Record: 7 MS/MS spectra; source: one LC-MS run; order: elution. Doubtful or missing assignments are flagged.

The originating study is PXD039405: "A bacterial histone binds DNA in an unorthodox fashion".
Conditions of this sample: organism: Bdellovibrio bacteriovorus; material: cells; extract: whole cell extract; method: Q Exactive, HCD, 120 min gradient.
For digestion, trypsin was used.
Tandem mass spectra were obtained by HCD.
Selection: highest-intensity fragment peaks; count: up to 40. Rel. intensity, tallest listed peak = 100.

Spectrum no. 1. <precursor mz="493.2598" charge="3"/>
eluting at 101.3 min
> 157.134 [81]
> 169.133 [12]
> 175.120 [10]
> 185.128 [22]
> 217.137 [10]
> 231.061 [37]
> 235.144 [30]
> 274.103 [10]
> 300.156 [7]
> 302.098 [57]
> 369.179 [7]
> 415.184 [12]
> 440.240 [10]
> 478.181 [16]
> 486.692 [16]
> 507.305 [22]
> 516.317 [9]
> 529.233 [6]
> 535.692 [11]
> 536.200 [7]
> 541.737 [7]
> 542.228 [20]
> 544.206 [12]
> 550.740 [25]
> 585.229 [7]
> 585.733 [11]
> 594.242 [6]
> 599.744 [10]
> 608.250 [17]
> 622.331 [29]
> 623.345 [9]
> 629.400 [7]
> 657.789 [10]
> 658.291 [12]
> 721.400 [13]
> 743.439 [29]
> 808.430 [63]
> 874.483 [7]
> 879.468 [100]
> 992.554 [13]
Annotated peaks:
- y1, 175.120
- y3, 507.305
- y4, 622.331
- y5, 721.400
- y6, 808.430
- y7, 879.468
- y7++, 440.240
- y8, 992.554
- b2, 185.128
- b3, 300.156
- b4, 415.184
- a2, 157.134
- int(DD), 231.061
- int(DDA), 302.098
Rank 1: ALDDAIASVDK(cam)FR
P(correct): 75%
Neutral mass: 1476.758 Da

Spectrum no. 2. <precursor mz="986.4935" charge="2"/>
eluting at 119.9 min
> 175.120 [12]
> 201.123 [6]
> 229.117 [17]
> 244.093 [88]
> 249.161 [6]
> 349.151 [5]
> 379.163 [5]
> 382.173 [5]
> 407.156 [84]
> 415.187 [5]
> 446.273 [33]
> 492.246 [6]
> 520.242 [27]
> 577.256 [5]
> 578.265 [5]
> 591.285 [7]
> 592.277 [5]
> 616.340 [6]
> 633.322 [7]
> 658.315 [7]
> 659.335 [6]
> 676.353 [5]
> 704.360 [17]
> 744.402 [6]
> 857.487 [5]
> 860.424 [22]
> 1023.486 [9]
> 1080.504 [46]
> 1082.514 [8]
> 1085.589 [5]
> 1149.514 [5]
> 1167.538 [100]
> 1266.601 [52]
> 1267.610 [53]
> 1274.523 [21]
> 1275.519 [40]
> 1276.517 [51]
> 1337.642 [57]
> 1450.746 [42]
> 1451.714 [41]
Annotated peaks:
- y1, 175.120
- y4, 446.273
- y8, 860.424
- y9, 1023.486
- y10, 1080.504
- y11, 1167.538
- y12, 1266.601
- y13, 1337.642
- y14, 1450.746
- b2, 244.093
- b3, 407.156
- b4, 520.242
- b5, 633.322
- b6, 704.360
- y6-NH3, 658.315
- y11-H2O, 1149.514
- a3, 379.163
- a4, 492.246
- int(YNA), 349.151
- y12 isotope, 1267.610
Rank 1: DQYILAVSGYNANDSAIR at M+2
P(correct): 90%
Neutral mass: 1970.972 Da (M+2 peak)

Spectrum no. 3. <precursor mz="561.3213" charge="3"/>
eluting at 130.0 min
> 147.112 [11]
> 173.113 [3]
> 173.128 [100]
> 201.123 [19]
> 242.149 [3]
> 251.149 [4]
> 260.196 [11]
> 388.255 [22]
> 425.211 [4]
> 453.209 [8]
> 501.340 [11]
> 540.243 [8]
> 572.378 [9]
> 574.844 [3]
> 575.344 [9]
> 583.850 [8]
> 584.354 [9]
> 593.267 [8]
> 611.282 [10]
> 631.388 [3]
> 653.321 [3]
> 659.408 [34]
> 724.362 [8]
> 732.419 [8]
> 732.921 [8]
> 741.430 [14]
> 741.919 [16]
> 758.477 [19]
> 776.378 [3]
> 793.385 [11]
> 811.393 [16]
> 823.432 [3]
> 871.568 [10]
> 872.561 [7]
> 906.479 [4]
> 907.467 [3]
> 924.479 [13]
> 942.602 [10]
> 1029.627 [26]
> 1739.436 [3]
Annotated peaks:
- y1, 147.112
- y2, 260.196
- y4, 388.255
- y5, 501.340
- y6, 572.378
- y7, 659.408
- y8, 758.477
- y9, 871.568
- y10, 942.602
- y11, 1029.627
- y12++, 583.850
- y15++, 741.430
- b2, 201.123
- b6, 653.321
- b8, 811.393
- b9, 924.479
- y12-H2O++, 574.844
- y12-NH3++, 575.344
- y13-H2O++, 631.388
- y15-H2O++, 732.419
- b8-H2O, 793.385
- b9-H2O, 906.479
- a2, 173.128
- int(AIG), 242.149
- int(LH), 251.149
- int(SDLH), 453.209
- y12++ isotope, 584.354
- y15-H2O++ isotope, 732.921
Rank 1: SLSDLHSAIVSAIGALK
P(correct): 99%
Neutral mass: 1680.942 Da

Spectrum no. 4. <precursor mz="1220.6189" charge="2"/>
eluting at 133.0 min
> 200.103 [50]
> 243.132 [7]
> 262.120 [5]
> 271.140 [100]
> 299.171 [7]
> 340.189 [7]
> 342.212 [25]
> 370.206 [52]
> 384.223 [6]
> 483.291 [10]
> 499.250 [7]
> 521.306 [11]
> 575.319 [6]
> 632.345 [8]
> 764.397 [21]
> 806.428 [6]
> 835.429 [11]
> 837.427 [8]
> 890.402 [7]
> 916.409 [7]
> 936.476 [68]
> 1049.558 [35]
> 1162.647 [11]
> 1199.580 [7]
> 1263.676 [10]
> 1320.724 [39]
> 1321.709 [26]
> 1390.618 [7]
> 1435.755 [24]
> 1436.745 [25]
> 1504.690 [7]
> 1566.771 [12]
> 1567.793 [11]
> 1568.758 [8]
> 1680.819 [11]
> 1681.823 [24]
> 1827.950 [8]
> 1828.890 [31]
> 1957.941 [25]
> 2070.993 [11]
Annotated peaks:
- y4, 521.306
- y6, 764.397
- y7, 835.429
- y8, 936.476
- y9, 1049.558
- y10, 1162.647
- y11, 1263.676
- y11++, 632.345
- y12, 1320.724
- y13, 1435.755
- y14, 1566.771
- y15, 1681.823
- y16, 1828.890
- y17, 1957.941
- y18, 2070.993
- b2, 200.103
- b3, 271.140
- b4, 370.206
- b5, 483.291
- a4, 342.212
- int(IE), 243.132
- int(NF), 262.120
- int(QAV), 299.171
Rank 1: AQAVIEFN(deam)MDGTIITANENFLK
P(correct): 60%
Alternatives: AQAVIEFNMDGTIITANENFLK at M+1 (30%)
The 1 Da shift has two readings: isotope or deamidation.
Neutral mass: 2439.223 Da

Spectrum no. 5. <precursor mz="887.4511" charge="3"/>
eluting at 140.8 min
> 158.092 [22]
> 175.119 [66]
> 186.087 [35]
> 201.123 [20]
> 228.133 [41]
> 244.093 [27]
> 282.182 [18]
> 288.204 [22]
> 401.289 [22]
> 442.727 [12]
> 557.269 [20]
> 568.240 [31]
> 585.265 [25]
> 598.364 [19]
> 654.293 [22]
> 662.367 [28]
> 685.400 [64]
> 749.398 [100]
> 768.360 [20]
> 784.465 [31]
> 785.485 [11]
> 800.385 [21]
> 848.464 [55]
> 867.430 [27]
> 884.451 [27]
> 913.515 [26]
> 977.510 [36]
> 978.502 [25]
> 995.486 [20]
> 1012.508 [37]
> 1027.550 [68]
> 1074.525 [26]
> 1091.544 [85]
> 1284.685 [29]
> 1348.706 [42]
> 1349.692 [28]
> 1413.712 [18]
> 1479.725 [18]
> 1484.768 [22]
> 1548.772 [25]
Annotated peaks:
- y1, 175.119
- y2, 288.204
- y3, 401.289
- y5, 662.367
- y6, 749.398
- y7, 848.464
- y8, 977.510
- y9, 1091.544
- y12, 1348.706
- y14, 1548.772
- b2, 186.087
- b6, 585.265
- b9, 884.451
- b10, 1012.508
- y5-CH4SO, 598.364
- y6-CH4SO, 685.400
- y7-CH4SO, 784.465
- y8-CH4SO, 913.515
- y9-CH4SO, 1027.550
- y9-NH3, 1074.525
- y12-CH4SO, 1284.685
- y14-CH4SO, 1484.768
- b6-NH3, 568.240
- b7-H2O, 654.293
- b8-NH3, 768.360
- b9-NH3, 867.430
- b10-NH3, 995.486
- a2, 158.092
- a6, 557.269
- int(IS), 201.123
- int(VQ), 228.133
- int(NE), 244.093
Rank 1: NANDGISLVQVAEGSLNEVSNM(ox)LIR at M+1
P(correct): 99%
Neutral mass: 2659.331 Da (M+1 peak)

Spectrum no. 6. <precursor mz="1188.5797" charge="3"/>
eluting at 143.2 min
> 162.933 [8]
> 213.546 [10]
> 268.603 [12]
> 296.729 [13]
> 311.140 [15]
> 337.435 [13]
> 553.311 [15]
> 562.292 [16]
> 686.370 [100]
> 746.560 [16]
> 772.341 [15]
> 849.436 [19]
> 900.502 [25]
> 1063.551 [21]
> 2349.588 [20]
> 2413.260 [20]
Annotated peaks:
- y6, 686.370
- y8, 900.502
- y9, 1063.551
- int(YF), 311.140
Rank 1: EELGEDLPLYQNVNLM(ox)YFDAQYTLPELAEK at M+2
P(correct): 55%
Neutral mass: 3562.717 Da (M+2 peak)

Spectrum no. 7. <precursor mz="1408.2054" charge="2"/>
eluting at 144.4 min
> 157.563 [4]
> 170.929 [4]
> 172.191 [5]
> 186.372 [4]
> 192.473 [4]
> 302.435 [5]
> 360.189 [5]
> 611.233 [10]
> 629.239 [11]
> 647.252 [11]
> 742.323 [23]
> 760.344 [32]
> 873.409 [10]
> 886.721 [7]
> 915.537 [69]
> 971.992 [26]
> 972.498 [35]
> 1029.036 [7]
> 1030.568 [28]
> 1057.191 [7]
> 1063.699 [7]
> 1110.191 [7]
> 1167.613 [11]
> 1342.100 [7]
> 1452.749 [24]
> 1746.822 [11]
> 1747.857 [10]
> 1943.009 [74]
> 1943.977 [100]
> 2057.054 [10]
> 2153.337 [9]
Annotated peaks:
- y8, 915.537
- y9, 1030.568
- y10, 1167.613
- y13, 1452.749
- y17, 1943.009
- y17++, 971.992
- b6, 647.252
- b7, 760.344
- b8, 873.409
- b6-H2O, 629.239
- b7-H2O, 742.323
- int(PVY), 360.189
- y17++ isotope, 972.498
Rank 1: DDSESLLLPVYMGVEHN(deam)AASWLVLR
P(correct): 90%
Neutral mass: 2814.396 Da